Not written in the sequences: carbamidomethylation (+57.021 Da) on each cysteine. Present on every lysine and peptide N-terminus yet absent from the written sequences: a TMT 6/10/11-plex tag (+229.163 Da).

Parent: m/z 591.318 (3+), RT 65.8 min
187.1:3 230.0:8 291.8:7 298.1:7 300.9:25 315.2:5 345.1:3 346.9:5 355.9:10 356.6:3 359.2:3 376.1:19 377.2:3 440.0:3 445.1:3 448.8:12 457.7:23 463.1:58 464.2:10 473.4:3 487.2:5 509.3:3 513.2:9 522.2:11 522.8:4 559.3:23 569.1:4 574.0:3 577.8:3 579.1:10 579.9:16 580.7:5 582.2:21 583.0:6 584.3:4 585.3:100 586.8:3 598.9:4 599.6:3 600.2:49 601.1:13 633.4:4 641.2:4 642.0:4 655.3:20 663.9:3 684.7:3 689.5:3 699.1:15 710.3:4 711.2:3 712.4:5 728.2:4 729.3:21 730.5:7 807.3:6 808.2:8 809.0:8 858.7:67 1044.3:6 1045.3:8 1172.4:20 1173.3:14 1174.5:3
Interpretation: EQLEEWQHSK 99%
PTMs: only the fixed ones | Chemical formula: C73[13C]8H124N18[15N]2O24 | Theoretical neutral mass: 1770.9306 Da | Explained intensity: 53%
Peak assignments:
376.1 y1
377.2 y1 iso1
445.1 y2-H2O
448.8 y5-H2O^2
457.7 y5^2
463.1 y2
464.2 y2 iso1
487.2 b2
513.2 y6-H2O^2
522.2 y6^2
582.2 b3-H2O or y3-H2O
585.3 precursor-H2O^3
600.2 y3 or b3
655.3 b8^2
710.3 y4-H2O
728.2 y4
729.3 b4
1044.3 b6
1172.4 y7 or b7

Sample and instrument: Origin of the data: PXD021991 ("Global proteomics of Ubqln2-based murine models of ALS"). Species in the dataset: Homo sapiens and Mus musculus. Sample conditions: material: hippocampus; tmt channels: Ubqln2 knockout and wild type littermates mixed; method: TMT10-plex SPS-MS3, Orbitrap Fusion; fraction: 12. Proteolysis: trypsin. The method of fragmentation was CID. Fragments were measured at unit resolution, so match them within 0.5 m/z.